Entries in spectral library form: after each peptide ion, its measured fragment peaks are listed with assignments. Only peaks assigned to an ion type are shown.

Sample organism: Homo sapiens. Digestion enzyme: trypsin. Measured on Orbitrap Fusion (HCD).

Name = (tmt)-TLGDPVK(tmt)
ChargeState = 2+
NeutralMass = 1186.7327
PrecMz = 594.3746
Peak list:
230.170 (48)(cleaved tag) 303.222 (3)(a1+) 331.218 (14)(b1+) 376.276 (29)(y1+) 444.302 (8)(b2+) 473.329 (24)(a3+) 501.324 (4)(b3+) 572.398 (100)(y3+) 585.369 (7)(precursor-H2O++) 616.351 (90)(b4+)
687.422 (4)(y4+) 744.446 (11)(y5+) 812.473 (7)(b6+) 857.533 (8)(y6+)
//
P(correct): 0.98

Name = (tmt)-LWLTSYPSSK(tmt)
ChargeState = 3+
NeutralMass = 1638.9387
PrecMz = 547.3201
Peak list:
136.076 (67)(Imm-Y) 157.097 (6)(int(PS-CO)) 185.092 (6)(int(PS)) 230.170 (16)(cleaved tag) 315.260 (4)(a1+) 324.200 (45)(y4++) 343.254 (13)(b1+) 376.276 (40)(y1+) 463.308 (30)(y2+) 529.334 (26)(b2+)
532.330 (4)(y3-H2O+) 550.340 (61)(y3+) 629.383 (8)(y4-H2O+) 642.418 (27)(b3+) 647.393 (100)(y4+) 725.456 (13)(b4-H2O+) 743.466 (20)(b4+) 802.501 (10)(a5+) 812.487 (48)(b5-H2O+) 830.499 (43)(b5+)
965.567 (10)(a6+) 975.549 (11)(b6-H2O+) 993.560 (8)(b6+)
//
P(correct): 0.99

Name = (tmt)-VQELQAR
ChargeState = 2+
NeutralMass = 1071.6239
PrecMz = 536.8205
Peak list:
101.071 (12)(Imm-Q) 102.055 (7)(Imm-E) 112.087 (8)(Imm-R-NH3) 158.092 (21)(y1-NH3+) 175.119 (67)(y1+) 229.130 (17)(y2-NH3+) 230.170 (55)(cleaved tag) 242.150 (5)(int(LQ)) 246.156 (9)(y2+) 301.244 (20)(a1+)
329.238 (34)(b1+) 357.188 (7)(y3-NH3+) 374.215 (4)(y3+) 457.297 (23)(b2+) 487.299 (37)(y4+) 527.816 (9)(precursor-H2O++) 528.311 (16)(precursor-NH3++) 558.345 (13)(a3+) 586.340 (100)(b3+) 616.342 (13)(y5+)
671.429 (8)(a4+) 699.424 (61)(b4+) 726.388 (6)(y6-H2O+) 744.401 (57)(y6+) 799.490 (8)(a5+) 827.484 (57)(b5+) 870.525 (5)(a6+) 898.525 (27)(b6+)
//
P(correct): 0.99

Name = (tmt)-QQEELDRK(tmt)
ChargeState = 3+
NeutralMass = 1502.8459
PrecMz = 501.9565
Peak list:
102.055 (25)(Imm-E) 230.170 (100)(cleaved tag) 258.178 (6)(y2-NH3++) 266.692 (76)(y2++) 330.234 (7)(a1+) 358.229 (25)(b1+) 376.276 (51)(y1+) 380.748 (44)(y4++) 445.269 (36)(y5++) 486.288 (36)(b2+)
495.954 (10)(precursor-H2O+++) 496.282 (17)(precursor-NH3+++) 515.351 (18)(y2-NH3+) 532.376 (8)(y2+) 564.797 (10)(b7++) 587.335 (8)(a3+) 615.330 (55)(b3+) 630.377 (52)(y3-NH3+) 716.379 (12)(a4+) 743.463 (18)(y4-NH3+)
744.374 (60)(b4+) 857.461 (7)(b5+) 872.509 (6)(y5-NH3+) 972.486 (47)(b6+)
//
P(correct): 0.99

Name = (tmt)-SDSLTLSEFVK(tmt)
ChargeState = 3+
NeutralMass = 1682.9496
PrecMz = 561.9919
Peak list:
102.055 (7)(Imm-E) 120.081 (38)(Imm-F) 217.082 (7)(int(SE)) 230.170 (29)(cleaved tag) 376.275 (100)(y1+) 475.344 (58)(y2+) 519.261 (16)(b3+) 556.312 (6)(precursor-NH3+++) 556.643 (7)(precursor-NH3+++ iso1) 604.351 (6)(a4+)
622.412 (49)(y3+) 632.344 (35)(b4+) 715.383 (57)(b5-H2O+) 733.393 (56)(b5+) 751.455 (19)(y4+) 828.469 (17)(b6-H2O+) 838.487 (27)(y5+) 846.479 (16)(b6+) 915.499 (36)(b7-H2O+) 933.506 (9)(b7+)
1062.552 (20)(b8+)
//
P(correct): 0.99